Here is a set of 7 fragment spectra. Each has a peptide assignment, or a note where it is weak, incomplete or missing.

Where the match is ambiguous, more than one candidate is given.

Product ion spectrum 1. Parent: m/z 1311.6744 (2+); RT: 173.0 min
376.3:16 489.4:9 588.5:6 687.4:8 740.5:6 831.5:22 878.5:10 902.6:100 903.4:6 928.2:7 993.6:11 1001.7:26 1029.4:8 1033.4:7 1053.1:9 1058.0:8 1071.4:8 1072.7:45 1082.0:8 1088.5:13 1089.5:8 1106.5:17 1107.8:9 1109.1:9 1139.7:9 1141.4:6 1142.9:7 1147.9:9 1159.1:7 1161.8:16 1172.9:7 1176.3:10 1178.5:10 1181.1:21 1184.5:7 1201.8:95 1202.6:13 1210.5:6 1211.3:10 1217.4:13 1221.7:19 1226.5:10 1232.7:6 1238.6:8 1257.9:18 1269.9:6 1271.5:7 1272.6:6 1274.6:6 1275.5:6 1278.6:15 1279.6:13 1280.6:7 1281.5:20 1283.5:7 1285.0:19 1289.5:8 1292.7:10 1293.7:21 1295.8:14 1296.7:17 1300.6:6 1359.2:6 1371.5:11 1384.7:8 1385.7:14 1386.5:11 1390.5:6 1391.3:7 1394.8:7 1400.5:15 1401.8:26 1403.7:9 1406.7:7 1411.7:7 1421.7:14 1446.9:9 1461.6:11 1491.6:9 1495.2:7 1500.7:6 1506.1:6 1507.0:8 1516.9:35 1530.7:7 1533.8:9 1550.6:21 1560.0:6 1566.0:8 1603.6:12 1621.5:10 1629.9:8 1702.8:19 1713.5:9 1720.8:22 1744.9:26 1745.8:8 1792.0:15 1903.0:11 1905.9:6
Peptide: NFLTEDSADLDSIEAVANEVLK(+229.16) (99%)
Ions assigned: 376.3: y1, 489.4: y2, 588.5: y3, 831.5: y5, 878.5: b8, 902.6: y6, 903.4: y6 iso1, 993.6: b9, 1001.7: y7, 1072.7: y8, 1088.5: b10-H2O, 1106.5: b10, 1181.1: y20 2+, 1201.8: y9, 1202.6: y9 iso1, 1221.7: b11, 1296.7: y10-H2O, 1384.7: y11-NH3, 1401.8: y11, 1403.7: b13-H2O, 1421.7: b13, 1516.9: y12, 1533.8: b14-NH3, 1550.6: b14, 1629.9: y13, 1702.8: b16-H2O, 1720.8: b16, 1744.9: y14, 1745.8: y14 iso1, 1792.0: b17, 1903.0: y16, 1905.9: b18

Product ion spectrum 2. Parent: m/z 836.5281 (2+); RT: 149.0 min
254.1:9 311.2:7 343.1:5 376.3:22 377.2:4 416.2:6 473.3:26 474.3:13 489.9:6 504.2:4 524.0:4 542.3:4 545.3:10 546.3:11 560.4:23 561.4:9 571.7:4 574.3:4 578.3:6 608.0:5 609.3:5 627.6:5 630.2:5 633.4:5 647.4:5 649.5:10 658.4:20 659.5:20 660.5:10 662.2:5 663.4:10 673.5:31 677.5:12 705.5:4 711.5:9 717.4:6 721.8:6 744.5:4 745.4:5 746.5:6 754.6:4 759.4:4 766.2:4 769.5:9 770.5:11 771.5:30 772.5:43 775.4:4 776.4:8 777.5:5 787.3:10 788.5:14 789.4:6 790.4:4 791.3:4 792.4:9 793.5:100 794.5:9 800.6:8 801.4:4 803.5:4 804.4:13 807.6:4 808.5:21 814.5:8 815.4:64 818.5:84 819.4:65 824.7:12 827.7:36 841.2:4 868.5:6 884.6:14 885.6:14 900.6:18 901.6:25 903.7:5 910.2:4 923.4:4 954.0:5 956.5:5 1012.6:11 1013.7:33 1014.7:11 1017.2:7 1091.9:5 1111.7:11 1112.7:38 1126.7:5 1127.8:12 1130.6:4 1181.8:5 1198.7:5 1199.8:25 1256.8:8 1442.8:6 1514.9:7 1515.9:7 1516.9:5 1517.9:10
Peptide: (+229.16)-SVELIIQVSPK(+229.16) picked at isotope +1 (98%)
Ions assigned: 376.3: y1, 377.2: y1 iso1, 416.2: b2, 473.3: y2, 545.3: b3, 560.4: y3, 561.4: y3 iso1, 658.4: b4, 659.5: y4, 660.5: y4 iso1, 769.5: y5-H2O, 770.5: y5-NH3, 771.5: b5, 884.6: b6, 900.6: y6, 1012.6: b7, 1013.7: y7, 1014.7: y7 iso1, 1111.7: b8, 1126.7: y8, 1181.8: b9-NH3, 1198.7: b9

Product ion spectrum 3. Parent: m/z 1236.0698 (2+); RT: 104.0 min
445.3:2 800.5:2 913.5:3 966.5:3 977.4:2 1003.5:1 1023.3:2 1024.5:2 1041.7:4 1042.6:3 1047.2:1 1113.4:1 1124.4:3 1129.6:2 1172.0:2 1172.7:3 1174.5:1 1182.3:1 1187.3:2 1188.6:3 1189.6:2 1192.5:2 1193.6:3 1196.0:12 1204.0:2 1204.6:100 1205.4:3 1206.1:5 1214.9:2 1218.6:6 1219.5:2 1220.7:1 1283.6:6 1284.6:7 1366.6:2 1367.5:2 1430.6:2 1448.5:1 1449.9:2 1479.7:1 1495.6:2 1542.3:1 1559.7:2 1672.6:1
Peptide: (+229.16)-NTQNLLQM(+15.99)PYGC(+57.02)GEQN(+0.98)MAR (50%) / (+229.16)-NTQNLLQM(+15.99)PYGC(+57.02)GEQ(+0.98)NMAR (35%)
Same sequence; the site is what is uncertain.
Ions assigned (best match): 800.5: b5, 913.5: b6, 966.5: y8, 1023.3: y9, 1024.5: y9 iso1, 1041.7: b7, 1042.6: b7 iso1, 1188.6: b8, 1283.6: y11

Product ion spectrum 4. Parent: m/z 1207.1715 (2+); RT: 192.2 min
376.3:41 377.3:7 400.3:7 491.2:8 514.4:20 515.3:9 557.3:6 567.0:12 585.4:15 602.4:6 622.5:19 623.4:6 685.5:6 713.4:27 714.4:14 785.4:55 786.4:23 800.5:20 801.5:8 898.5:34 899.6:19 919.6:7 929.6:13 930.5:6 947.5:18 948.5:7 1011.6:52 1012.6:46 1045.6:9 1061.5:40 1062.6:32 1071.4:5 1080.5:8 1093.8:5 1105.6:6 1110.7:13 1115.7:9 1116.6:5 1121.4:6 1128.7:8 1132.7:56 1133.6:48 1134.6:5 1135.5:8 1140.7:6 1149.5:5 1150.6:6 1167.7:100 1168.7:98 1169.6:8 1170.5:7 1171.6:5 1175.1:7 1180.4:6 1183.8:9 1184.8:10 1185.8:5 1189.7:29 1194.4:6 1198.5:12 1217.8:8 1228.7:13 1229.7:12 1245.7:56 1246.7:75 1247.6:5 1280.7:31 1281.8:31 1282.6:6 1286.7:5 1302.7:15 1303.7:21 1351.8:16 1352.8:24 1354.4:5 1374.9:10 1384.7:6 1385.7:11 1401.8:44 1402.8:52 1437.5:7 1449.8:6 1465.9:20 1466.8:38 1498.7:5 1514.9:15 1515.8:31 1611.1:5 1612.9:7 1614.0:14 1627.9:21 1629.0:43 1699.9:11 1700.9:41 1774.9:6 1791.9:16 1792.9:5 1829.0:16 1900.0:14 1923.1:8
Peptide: (+229.16)-VANAQSFN(+0.98)AIGVLIYMDK(+229.16) (85%)
Ions assigned: 376.3: y1, 377.3: y1 iso1, 400.3: b2, 491.2: y2, 514.4: b3, 557.3: a4, 585.4: b4, 622.5: y3, 623.4: y3 iso1, 685.5: a5, 713.4: b5, 714.4: b5 iso1, 785.4: y4, 786.4: y4 iso1, 800.5: b6, 801.5: b6 iso1, 898.5: y5, 899.6: y5 iso1, 919.6: a7, 929.6: b7-H2O, 947.5: b7, 948.5: b7 iso1, 1011.6: y6, 1045.6: b8-NH3, 1105.6: a9, 1110.7: y7, 1167.7: y8, 1198.5: parent-H2O 2+, 1228.7: b10-H2O, 1246.7: b10, 1247.6: b10 iso1, 1280.7: y9, 1281.8: y9 iso1, 1286.7: b11-NH3, 1303.7: b11, 1351.8: y10, 1384.7: b12-H2O, 1385.7: b12-NH3, 1402.8: b12, 1449.8: y11-NH3, 1466.8: y11, 1498.7: b13-NH3, 1515.8: b13, 1614.0: y12, 1629.0: b14, 1700.9: y13, 1791.9: b15, 1792.9: b15 iso1, 1829.0: y14, 1900.0: y15, 1923.1: b16

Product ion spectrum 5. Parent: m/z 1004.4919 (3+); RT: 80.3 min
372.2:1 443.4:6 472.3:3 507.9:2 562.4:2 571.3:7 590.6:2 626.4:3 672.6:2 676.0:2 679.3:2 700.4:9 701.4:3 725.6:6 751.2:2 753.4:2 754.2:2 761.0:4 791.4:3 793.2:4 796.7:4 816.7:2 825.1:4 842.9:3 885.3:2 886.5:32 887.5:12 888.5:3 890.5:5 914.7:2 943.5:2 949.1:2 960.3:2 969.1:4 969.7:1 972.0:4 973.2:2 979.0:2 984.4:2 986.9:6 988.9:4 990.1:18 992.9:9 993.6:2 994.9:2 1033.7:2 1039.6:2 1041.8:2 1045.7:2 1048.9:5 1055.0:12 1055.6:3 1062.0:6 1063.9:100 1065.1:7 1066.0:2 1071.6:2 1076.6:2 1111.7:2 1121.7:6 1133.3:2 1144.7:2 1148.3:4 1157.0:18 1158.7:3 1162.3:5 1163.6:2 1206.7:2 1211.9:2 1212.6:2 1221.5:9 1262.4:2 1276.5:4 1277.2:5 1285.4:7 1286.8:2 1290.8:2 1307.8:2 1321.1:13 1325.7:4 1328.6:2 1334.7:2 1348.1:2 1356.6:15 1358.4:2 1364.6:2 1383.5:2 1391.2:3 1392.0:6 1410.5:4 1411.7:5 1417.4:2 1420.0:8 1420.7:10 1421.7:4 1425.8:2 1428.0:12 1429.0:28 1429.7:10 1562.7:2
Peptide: unidentified

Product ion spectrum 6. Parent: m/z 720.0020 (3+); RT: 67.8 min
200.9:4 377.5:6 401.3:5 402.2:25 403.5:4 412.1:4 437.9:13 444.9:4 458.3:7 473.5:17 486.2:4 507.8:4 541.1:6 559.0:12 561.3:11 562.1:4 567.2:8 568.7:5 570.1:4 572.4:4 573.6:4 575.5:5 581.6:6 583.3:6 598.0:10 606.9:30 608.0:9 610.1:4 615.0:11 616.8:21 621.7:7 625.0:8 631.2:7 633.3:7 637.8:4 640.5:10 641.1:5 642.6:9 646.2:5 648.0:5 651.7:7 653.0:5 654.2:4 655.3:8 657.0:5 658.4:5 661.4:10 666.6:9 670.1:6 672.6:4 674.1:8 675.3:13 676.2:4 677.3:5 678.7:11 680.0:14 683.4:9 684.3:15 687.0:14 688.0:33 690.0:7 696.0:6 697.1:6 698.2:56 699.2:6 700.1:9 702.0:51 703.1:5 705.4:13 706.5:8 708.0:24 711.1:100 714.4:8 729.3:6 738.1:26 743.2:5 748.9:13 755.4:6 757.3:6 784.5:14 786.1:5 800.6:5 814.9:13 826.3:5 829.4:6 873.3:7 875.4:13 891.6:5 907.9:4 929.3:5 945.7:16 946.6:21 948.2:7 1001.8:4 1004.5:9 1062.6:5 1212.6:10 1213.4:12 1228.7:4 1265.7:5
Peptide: (+229.16)-AGVC(+57.02)DAAAPGEGGGGGADGPER picked at isotope +1 (60%)
Ions assigned: 401.3: y3, 437.9: b7 2+, 458.3: y4, 598.0: y14-H2O 2+, 606.9: y14 2+, 615.0: b11 2+, 642.6: y15 2+, 683.4: y7-H2O, 684.3: y7-NH3, 945.7: b8, 1212.6: y14, 1228.7: b11

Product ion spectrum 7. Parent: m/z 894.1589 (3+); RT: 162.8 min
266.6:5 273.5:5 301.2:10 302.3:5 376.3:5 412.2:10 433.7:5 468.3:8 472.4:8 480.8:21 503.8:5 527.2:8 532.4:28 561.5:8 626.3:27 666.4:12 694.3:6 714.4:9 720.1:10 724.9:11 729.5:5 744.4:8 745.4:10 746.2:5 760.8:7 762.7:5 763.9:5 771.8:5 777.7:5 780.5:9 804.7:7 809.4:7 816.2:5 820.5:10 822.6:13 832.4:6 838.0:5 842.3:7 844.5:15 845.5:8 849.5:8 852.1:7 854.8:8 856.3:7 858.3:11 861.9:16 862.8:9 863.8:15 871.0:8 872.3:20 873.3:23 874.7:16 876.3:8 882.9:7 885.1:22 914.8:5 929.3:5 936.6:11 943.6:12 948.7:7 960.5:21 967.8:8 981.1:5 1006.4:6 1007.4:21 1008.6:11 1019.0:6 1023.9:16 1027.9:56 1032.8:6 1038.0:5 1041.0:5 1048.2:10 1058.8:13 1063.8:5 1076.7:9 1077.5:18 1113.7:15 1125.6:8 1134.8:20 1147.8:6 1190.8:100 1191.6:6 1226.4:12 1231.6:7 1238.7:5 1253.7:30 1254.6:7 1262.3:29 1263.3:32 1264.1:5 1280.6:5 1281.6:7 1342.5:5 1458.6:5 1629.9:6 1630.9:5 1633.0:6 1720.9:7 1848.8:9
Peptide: (+229.16)-APEVPVIAGAFC(+57.02)YDVTLDK(+229.16)R picked at isotope +1 (99%)
Ions assigned: 301.2: b1, 480.8: y6 2+, 527.2: b3, 532.4: y2, 626.3: b4, 822.6: b6, 844.5: y5-NH3, 845.5: y5-NH3 iso1, 873.3: y13 2+, 943.6: y6-NH3, 960.5: y6 or b16 2+, 1027.9: y16 2+, 1058.8: y7-NH3, 1063.8: b9, 1077.5: y17 2+, 1134.8: b10, 1238.7: y8

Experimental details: The sample was obtained from Mus musculus. The peptides come from proteins digested with trypsin. Fragmentation | CID. Fragment m/z values are accurate only to about 0.5.